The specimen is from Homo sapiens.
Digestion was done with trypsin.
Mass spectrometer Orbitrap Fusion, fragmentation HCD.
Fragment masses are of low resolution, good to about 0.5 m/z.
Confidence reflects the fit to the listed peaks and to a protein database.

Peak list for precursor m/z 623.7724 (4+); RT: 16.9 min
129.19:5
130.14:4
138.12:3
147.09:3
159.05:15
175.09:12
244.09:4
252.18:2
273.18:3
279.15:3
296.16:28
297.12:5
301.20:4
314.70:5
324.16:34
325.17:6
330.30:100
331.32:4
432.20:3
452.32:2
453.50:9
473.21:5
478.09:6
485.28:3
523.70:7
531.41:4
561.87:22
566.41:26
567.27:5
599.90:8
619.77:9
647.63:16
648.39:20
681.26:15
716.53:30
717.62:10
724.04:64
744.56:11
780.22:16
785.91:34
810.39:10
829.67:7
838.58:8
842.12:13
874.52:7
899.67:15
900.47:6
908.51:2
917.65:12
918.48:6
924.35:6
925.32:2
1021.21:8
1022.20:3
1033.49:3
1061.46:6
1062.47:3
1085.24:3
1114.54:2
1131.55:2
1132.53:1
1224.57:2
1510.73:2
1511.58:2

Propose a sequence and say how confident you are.
HWGAGWDGGHHYPEMDARQER, 0.99

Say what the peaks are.
y5++: 330.30
y19+++: 724.04
y20+++: 785.91
b2+: 324.16
y11++: 716.53
a2+: 296.16
y9++: 566.41
y14+++: 561.87
y10++: 647.63
y15++: 899.67
W immonium: 159.05
b12++ or y17+++: 681.26
y14++: 842.12
b16++: 917.65
y1+: 175.09
b7+: 810.39
y7++: 453.50
y17++: 1021.21
y12+++: 523.70
b10+: 1061.46
b9+: 924.35
y11+++: 478.09
b10++: 531.41
y19++: 1085.24
b10+ iso1: 1062.47
y3+: 432.20
b9+ iso1: 925.32
b16-H2O++: 908.51
y9-NH3+: 1114.54
b4+: 452.32
y9+: 1131.55
y9+ iso1: 1132.53